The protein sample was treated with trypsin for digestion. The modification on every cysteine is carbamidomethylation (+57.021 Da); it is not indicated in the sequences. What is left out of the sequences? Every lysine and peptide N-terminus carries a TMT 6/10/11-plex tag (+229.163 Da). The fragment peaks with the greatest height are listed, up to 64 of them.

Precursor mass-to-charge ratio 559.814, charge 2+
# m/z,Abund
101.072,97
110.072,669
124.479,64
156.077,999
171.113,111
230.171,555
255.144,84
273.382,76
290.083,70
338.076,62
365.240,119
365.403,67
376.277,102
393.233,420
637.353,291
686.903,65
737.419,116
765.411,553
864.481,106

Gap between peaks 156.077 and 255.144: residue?
The two peaks differ by 99.067; this matches valine (V), residue mass 99.068.

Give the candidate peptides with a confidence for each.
{"YPFQVVH": "99%"}

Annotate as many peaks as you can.
156.077	y1
110.072	H immonium
230.171	whole tag
765.411	b4
393.233	b1
637.353	b3
365.240	a1
737.419	a4
864.481	b5
101.072	Q immonium
255.144	y2

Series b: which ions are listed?
b1, b3, b4 and b5.

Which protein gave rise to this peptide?
Tyrosine-protein kinase ITK/TSK (ITK, Q08881), residues 78 to 84; it is shared, with other genes numbering 1.

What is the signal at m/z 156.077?
The signal at m/z 156.077 is annotated y1: the last residue (H), charge 1+.

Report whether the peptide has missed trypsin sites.
No, none.